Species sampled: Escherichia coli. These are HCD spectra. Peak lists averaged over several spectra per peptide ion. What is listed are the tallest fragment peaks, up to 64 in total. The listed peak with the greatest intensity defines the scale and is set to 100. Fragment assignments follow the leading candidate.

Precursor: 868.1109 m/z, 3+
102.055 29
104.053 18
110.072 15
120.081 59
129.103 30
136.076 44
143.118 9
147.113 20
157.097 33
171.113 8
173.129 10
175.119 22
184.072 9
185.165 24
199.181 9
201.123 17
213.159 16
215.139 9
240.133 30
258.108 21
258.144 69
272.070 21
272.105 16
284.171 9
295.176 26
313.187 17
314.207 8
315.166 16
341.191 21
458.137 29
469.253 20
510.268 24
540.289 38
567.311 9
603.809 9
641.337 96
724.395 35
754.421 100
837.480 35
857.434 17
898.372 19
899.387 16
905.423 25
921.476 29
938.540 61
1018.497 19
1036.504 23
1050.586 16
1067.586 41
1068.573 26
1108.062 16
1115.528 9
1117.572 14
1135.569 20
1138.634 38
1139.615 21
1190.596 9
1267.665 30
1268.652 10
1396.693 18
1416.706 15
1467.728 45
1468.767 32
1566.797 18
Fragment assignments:
102.055  Imm-E
104.053  Imm-M
110.072  Imm-H
129.103  a2
136.076  Imm-Y
143.118  int(VA-28)
147.113  y1
157.097  b2
171.113  int(VA)
173.129  int(SL-28)
185.165  int(LV-28)
201.123  int(SL)
213.159  int(LV)
215.139  int(LT)
240.133  b3-18
258.144  b3
284.171  y2
314.207  int(SLL)
315.166  int(NSL)
341.191  y3
469.253  y4
540.289  y5
641.337  y6
754.421  y7
905.423  b9-18
938.540  y9
1018.497  b10-18
1036.504  b10
1067.586  y10
1068.573  y10 isotope
1117.572  b11-18
1135.569  b11
1138.634  y11
1267.665  y12
1268.652  y12 isotope
1396.693  y13
1467.728  y14
1566.797  y15
Peptide: VGTMYGNSLLVAEEAEAILTAQGHK (confident)
PTMs: none | Formula: C113H184N30O38S | Intensity explained: 67% | Organism: Escherichia coli